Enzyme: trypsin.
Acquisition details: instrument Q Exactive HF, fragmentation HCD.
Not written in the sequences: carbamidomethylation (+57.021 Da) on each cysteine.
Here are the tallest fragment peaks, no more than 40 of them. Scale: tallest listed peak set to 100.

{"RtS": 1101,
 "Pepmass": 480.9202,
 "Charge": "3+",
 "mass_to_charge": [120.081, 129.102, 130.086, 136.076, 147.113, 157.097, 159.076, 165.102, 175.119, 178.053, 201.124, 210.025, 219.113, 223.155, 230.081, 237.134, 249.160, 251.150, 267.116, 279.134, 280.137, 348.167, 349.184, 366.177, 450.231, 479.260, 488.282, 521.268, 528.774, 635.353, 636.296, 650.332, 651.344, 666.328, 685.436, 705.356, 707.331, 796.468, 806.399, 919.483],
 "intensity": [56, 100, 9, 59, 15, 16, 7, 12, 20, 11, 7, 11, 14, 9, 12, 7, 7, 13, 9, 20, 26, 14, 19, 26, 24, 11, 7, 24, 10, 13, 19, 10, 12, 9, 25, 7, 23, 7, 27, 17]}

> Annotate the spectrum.
175.12 [y1+]; 349.18 [y3+]; 450.23 [y4+]; 521.27 [y5+]; 636.30 [y6+]; 707.33 [y7+]; 806.40 [y8+]; 919.48 [y9+]; 528.77 [y10++]; 157.10 [b2+]; 635.35 [b6+]; 129.10 [a2+]; 223.16 [internal HI-CO]; 237.13 [internal VH]; 251.15 [internal HI]; 348.17 [internal EVH-H2O]; 366.18 [internal EVH]; 479.26 [internal EVHI]

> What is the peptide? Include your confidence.
GVEVHIVADATSSR (almost certain, 99%)

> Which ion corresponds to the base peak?
The ion observed at m/z 129.102 is a2+. It represents the first 2 residues (GV), charge 1+, minus CO.

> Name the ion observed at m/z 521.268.
Ion y5+ is the peak at m/z 521.268: the last 5 residues (ATSSR), charge 1+.

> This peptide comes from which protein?
Isochorismatase domain-containing protein 1 (ISOC1, Q96CN7), residues 227 to 240.